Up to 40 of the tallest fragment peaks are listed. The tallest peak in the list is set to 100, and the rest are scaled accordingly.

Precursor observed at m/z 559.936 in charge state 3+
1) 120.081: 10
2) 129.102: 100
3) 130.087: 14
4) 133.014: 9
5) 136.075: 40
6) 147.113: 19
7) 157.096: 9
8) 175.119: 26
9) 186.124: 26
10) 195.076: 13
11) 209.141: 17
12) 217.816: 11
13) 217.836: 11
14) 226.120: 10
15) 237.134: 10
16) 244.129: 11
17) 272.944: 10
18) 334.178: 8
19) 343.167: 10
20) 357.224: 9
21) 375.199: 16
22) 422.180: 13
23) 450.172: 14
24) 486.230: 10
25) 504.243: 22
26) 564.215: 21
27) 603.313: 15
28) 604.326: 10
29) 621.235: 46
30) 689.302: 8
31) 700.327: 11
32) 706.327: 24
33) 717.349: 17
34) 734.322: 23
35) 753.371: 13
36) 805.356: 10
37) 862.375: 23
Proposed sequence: [-17.0265]-QSNHNGLAGVNVENNK
Reliability: confident, 99%
Elemental formula: C68H108N24O26; Monoisotopic mass: 1676.7867 Da; Backbone bonds with an ion: 11 of 15; Protein: Uncharacterized protein (AFUA_4G09310, Q4WPH8)
Fragment ions: {"y1-H2O": 129.102, "y1-NH3": 130.087, "y1": 147.113, "int(GV)": 157.096, "y2-NH3": 244.129, "y3": 375.199, "a4": 422.180, "b4": 450.172, "y4-H2O": 486.230, "y4": 504.243, "b5": 564.215, "y5": 603.313, "b6": 621.235, "y6-NH3": 700.327, "a7": 706.327, "y6": 717.349, "b7": 734.322, "b8": 805.356, "b9": 862.375}

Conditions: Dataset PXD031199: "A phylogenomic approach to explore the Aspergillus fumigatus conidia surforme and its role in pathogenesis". Trypsin shaving of the conidial surface of four Aspergillus species (A. fumigatus, A. fischeri, A. oerlinghausenensis, A. lentulus) in resting and swollen (4 h germinated) conidia. The aim is to find surface proteins unique to A. fumigatus. Three biological replicates per species. Conditions of this sample: material: conidial surface peptides (trypsin shaving); medium: potato dextrose agar. The enzyme used for digestion was trypsin. Data were collected on Q Exactive HF.